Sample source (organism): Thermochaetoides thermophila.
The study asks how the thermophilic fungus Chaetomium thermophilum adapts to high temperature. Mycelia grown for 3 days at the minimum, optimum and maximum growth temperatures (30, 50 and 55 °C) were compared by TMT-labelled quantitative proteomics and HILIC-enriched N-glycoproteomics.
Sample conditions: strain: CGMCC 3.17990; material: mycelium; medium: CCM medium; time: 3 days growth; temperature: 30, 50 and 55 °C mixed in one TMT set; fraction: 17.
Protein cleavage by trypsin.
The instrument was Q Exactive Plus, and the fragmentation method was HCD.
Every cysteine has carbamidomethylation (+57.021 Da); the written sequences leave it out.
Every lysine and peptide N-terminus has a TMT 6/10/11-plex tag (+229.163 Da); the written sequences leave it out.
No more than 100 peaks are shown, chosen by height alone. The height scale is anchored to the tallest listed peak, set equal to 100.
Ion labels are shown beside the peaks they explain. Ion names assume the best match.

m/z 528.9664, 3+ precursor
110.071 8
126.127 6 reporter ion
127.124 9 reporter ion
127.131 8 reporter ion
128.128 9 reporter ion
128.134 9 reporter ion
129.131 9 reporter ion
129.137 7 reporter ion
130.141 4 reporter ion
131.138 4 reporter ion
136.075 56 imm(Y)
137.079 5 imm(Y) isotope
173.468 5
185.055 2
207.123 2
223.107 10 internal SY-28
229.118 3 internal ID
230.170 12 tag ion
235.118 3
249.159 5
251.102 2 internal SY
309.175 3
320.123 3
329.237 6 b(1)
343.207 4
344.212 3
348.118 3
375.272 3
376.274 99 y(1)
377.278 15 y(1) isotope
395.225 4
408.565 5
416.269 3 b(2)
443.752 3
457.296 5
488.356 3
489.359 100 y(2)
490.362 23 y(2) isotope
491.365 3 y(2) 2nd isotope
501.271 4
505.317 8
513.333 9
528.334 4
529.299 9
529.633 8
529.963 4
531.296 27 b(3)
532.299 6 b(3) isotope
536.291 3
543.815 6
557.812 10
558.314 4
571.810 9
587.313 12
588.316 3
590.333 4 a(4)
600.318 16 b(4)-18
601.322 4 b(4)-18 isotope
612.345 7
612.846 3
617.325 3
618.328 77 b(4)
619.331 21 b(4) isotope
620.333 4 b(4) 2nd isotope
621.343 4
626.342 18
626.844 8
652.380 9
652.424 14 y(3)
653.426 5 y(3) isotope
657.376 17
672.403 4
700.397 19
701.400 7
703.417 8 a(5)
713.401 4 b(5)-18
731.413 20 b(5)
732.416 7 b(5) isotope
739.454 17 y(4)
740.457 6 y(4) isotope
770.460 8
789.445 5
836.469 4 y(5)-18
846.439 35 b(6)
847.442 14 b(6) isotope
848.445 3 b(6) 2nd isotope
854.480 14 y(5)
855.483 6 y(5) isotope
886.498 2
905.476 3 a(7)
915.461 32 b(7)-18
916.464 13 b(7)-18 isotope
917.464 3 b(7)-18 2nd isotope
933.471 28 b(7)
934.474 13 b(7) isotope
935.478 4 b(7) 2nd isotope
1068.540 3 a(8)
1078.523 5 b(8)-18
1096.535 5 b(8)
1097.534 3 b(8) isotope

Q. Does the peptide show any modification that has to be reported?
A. No modifications to list.

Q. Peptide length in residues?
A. Residues: 10.

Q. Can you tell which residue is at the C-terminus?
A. K, that is, lysine.

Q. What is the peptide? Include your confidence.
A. VSDSIDSYIK, probability 0.99
Likely also present: NWGLPHFEK, 3+, precursor 529.30. Ions: y(2) 505.317, b(3) 587.313, b(4) 700.397, y(4) 789.445, y(5) 886.498